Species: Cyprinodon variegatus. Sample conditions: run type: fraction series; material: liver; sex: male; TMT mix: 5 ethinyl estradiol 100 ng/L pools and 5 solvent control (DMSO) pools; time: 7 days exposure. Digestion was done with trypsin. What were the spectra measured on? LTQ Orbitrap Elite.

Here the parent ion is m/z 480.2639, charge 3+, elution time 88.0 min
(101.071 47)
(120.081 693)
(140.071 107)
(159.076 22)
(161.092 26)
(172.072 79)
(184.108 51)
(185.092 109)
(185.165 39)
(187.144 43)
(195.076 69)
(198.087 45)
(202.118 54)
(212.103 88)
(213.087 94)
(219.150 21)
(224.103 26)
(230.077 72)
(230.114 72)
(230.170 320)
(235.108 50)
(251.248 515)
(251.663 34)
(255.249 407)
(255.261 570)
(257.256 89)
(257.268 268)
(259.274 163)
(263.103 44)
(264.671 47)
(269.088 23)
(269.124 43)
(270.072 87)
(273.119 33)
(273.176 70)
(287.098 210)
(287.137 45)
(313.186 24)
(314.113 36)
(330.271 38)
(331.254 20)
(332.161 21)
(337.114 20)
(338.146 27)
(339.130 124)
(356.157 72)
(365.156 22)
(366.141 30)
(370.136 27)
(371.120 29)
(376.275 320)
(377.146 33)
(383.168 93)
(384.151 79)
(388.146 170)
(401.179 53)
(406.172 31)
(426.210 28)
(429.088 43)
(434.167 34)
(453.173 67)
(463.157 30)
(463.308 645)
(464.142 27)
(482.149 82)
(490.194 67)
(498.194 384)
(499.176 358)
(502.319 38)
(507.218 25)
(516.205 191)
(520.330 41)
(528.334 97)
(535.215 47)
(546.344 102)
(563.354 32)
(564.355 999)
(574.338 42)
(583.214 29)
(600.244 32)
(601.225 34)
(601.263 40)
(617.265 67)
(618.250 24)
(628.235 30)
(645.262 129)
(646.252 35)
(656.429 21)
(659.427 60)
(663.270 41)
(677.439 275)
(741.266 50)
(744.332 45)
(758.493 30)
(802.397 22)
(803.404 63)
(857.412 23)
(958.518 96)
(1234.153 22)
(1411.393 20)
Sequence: QTGNDFVITSK(tmt)
Match confidence: very high
Mods: a TMT 6/10/11-plex tag on K11
Formula: C60[13C]4H104N15[15N]O21
Calculated mass: 1437.7666 Da
Error: +2.2 ppm
Bond coverage: 9 of 10
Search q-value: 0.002
Protein match: Fatty acid-binding protein, liver-type (A0A3Q2GN34)
Position in protein: 43-53
Organism: Cyprinodon variegatus
Neutral mass: 1437.770 Da
Order not fixed by the main ion series: Q1-T2
Peak annotations:
564.355 → y3
120.081 → Imm-F
463.308 → y2
498.194 → b5-H2O
499.176 → b5-NH3
230.170 → whole tag
376.275 → y1
677.439 → y4
287.098 → internal GND
516.205 → b5
388.146 → internal TGND
645.262 → b6-H2O
546.344 → y3-H2O
213.087 → b2-NH3
383.168 → b4-H2O
212.103 → b2-H2O
172.072 → internal GN
384.151 → b4-NH3
230.077 → internal ND
230.114 → b2
659.427 → y4-H2O
202.118 → a2
401.179 → b4
235.108 → internal DF-CO
101.071 → a1
287.137 → b3
744.332 → b7-H2O
263.103 → internal DF
269.124 → b3-H2O
663.270 → b6
646.252 → b6-NH3
434.167 → internal GNDF
273.119 → internal TGN
377.146 → internal NDF
758.493 → y5-H2O
857.412 → b8-H2O
159.076 → internal TG